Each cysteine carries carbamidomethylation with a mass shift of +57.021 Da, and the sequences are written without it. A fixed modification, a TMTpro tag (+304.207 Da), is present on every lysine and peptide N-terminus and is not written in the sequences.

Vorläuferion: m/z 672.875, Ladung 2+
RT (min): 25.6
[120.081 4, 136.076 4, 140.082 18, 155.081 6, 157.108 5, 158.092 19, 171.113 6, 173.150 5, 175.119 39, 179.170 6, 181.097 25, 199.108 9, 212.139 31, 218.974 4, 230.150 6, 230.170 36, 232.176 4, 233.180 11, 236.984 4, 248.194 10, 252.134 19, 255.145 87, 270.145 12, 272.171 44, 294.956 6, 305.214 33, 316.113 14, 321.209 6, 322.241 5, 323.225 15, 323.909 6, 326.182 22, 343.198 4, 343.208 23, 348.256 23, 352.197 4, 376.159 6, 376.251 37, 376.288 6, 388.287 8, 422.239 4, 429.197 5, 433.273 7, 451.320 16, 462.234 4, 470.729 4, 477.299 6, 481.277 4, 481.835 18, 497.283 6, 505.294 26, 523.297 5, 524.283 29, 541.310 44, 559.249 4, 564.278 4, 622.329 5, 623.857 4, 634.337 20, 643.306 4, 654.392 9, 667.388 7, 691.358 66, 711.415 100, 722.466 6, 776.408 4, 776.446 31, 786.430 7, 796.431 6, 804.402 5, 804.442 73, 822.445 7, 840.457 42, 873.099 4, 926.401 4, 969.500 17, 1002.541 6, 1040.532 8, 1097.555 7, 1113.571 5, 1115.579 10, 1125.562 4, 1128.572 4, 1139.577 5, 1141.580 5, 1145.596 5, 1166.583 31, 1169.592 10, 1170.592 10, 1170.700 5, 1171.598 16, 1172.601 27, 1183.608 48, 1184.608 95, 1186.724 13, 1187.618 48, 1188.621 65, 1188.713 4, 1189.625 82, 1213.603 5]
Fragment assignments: y1+ (175.119); y2+ (272.171); y3+ (343.208); y5+ (541.310); y6+ (654.392); y7+ (711.415); y8+ (840.457); y9+ (969.500); b1+ (376.251); b2+ (505.294); b3+ (634.337); b4+ (691.358); b5+ (804.442); b7+ (1002.541); y1-H2O+ (157.108); y1-NH3+ (158.092); y2-NH3+ (255.145); y3-NH3+ (326.182); y5-H2O+ (523.297); y5-NH3+ (524.283); y8-H2O+ (822.445); b5-H2O+ (786.430); a1+ (348.256); a2+ (477.299); a5+ (776.446); GL internal (171.113); PT-H2O internal (181.097); PT internal (199.108); PTA-H2O internal (252.134); PTA internal (270.145); EEG internal (316.113); EEGL internal (429.197); cleaved tag (305.214)
Possible peptides:
  AEEGLPTAPR (prob. 0.99)
PTMs: only the fixed ones
Intensity explained: 52%
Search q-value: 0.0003
Order not fixed by the main ion series: P6-T7

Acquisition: Derived from Rattus norvegicus. The sample: material: whole brain. The peptides result from digestion with trypsin. MS/MS on Orbitrap Fusion, fragmentation by HCD.